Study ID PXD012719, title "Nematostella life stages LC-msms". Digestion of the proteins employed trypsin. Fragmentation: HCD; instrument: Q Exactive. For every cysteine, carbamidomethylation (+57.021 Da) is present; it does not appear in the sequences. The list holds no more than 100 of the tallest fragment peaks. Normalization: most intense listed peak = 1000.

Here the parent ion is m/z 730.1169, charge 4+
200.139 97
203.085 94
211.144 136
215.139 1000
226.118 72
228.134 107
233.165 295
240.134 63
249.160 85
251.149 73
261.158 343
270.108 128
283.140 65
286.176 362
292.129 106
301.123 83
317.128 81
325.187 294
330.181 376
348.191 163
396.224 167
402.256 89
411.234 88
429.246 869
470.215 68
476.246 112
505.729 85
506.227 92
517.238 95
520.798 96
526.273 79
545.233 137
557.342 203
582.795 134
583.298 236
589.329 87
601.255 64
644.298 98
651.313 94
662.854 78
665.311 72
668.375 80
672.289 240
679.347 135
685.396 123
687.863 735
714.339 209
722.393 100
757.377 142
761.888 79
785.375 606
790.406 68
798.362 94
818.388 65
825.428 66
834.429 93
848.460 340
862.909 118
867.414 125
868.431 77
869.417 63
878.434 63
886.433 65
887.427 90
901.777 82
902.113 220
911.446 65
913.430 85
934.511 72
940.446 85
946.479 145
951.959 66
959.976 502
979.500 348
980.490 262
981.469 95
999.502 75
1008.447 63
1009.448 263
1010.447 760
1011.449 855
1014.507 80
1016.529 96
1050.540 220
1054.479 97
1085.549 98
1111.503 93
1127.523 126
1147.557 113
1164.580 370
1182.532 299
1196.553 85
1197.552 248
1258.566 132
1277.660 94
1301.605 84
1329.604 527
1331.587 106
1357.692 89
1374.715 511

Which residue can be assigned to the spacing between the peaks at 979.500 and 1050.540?
The interval measures 71.040 and matches alanine (A), residue mass 71.037.

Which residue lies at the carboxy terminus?
Lysine, i.e. K.

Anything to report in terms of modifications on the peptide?
No, none to report.

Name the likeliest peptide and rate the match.
1. TLAMANFHLPGDAGFPLNAMYQKPANK (99%)

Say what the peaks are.
261.16 (y2 +NK); 429.25 (y4 +PA); 557.34 (y5 +K); 685.40 (y6 +Q); 848.46 (y7 +Y); 979.50 (y8 +M); 1050.54 (y9 +A); 1164.58 (y10 +N); 582.80 (y10++); 1277.66 (y11 +L); 1374.72 (y12 +P); 687.86 (y12++); 825.43 (y15++ +AGF); 911.45 (y17++ +GD); 959.98 (y18++ +P); 1016.53 (y19++ +L); 834.43 (y23+++); 901.78 (y25+++ +AM); 215.14 (b2 +TL); 286.18 (b3 +A); 886.43 (b8); 999.50 (b9 +L); 411.23 (y4-H2O); 668.38 (y6-NH3); 1147.56 (y10-NH3); 1357.69 (y12-NH3); 679.35 (y12-NH3++); 868.43 (b17-H2O++); 270.11 (internal-PGD); 283.14 (internal-PAN); 317.13 (internal-MAN); 325.19 (internal-PLN); 396.22 (internal-PLNA); 470.22 (internal-ANFH); 545.23 (internal-PGDAGF); 902.11 (y25+++ M+1)